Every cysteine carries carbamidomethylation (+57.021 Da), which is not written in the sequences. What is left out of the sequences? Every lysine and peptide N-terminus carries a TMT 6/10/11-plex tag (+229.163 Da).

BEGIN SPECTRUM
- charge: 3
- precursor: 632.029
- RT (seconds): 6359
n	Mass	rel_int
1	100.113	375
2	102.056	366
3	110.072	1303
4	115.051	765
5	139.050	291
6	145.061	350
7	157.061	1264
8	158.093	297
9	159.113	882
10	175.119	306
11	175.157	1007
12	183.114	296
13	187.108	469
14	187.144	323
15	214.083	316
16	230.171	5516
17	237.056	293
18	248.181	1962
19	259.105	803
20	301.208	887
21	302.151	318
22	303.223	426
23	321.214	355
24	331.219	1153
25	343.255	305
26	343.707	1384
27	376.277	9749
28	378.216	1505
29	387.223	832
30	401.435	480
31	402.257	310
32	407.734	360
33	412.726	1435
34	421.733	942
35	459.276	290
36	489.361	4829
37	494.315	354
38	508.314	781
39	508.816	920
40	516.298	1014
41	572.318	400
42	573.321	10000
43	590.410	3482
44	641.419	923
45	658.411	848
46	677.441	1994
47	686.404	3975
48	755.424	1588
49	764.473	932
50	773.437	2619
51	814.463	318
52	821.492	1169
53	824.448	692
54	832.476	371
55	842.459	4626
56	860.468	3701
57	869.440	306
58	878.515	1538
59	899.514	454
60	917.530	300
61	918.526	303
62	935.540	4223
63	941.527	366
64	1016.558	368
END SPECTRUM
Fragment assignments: 376.28 y1 | 489.36 y2 | 590.41 y3 | 677.44 y4 | 764.47 y5 | 821.49 y6 | 878.52 y7 | 935.54 y8 | 301.21 b1 | 402.26 b2 | 459.28 b3 | 516.30 b4 | 573.32 b5 | 686.40 b6 | 773.44 b7 | 860.47 b8 | 1016.56 b10 | 917.53 y8-H2O | 755.42 b7-H2O | 842.46 b8-H2O | 941.53 b9-H2O | 658.41 a6 | 832.48 a8 | 115.05 int. GG | 145.06 int. GS | 159.11 int. SV-CO | 187.11 int. SV | 259.11 int. GGGS | 387.22 int. LSSV | 230.17 cleaved tag | 918.53 y8-H2O 13C
Call: ATGGGLSSVGGGSSTIK (prob. 99%)
PTMs: only the fixed ones
Explained intensity: 76%
Bonds covered: 16 of 16
Species: Homo sapiens
Neutral mass: 1893.065 Da
Order not shown by the fragments: none

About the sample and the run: Sample species: Mus musculus. The sample: material: pancreatic islets; extract: acyl-RAC palmitoylated protein enrichment. The proteins had been digested by trypsin. Mass spectrometer used: Q Exactive HF.